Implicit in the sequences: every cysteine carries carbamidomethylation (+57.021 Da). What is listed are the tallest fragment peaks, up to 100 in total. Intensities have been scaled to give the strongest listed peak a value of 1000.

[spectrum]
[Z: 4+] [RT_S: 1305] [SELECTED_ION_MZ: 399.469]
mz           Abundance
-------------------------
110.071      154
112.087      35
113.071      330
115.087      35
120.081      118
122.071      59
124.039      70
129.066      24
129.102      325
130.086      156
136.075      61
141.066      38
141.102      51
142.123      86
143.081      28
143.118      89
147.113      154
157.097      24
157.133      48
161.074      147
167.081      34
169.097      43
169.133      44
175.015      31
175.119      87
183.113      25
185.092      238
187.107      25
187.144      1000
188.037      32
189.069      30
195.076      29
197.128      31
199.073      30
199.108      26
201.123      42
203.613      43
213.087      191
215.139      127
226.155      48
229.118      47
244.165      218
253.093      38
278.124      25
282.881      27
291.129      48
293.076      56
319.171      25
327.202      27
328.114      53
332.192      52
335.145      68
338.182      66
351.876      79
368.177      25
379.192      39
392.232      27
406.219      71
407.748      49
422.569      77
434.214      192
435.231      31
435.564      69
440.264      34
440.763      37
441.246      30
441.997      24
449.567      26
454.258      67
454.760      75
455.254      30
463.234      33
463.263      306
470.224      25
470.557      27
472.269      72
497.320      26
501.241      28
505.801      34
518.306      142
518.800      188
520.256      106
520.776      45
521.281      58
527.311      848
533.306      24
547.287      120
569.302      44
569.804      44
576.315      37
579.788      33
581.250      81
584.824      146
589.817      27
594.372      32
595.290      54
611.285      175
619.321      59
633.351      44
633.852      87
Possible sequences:
1. TLDPDPTVRRPAEK (90%)
Mods: none | Calculated monoisotopic mass: 1593.8475 Da | Bonds covered: 6 of 13 | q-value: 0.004 | Source protein: Exportin-2 (CSE1L, A0A671U0K0) | Residues: 37-50 | Precursor neutral mass: 1593.847 Da | Order not shown by the fragments: T1-L2, P6-R10, P11-E13
Interpreted peaks: 147.11 [y_1 +K]; 527.31 [y_9^2]; 351.88 [y_9^3]; 584.82 [y_10^2 +D]; 633.35 [y_11^2 +P]; 422.57 [y_11^3]; 215.14 [b_2 +TL]; 576.32 [b_10^2]; 129.10 [y_1-H2O]; 130.09 [y_1-NH3]; 518.31 [y_9-H2O^2]; 518.80 [y_9-NH3^2]; 197.13 [b_2-H2O]; 187.14 [a_2]; 328.11 [int(DPD)]; 112.09 [Imm-R-NH3]

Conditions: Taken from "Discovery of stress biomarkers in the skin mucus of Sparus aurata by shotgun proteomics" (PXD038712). Organism of origin: Sparus aurata. Conditions of this sample: material: skin mucus; treatment: hypoxia. Enzymatic digestion was performed using trypsin. These spectra were measured on Q Exactive.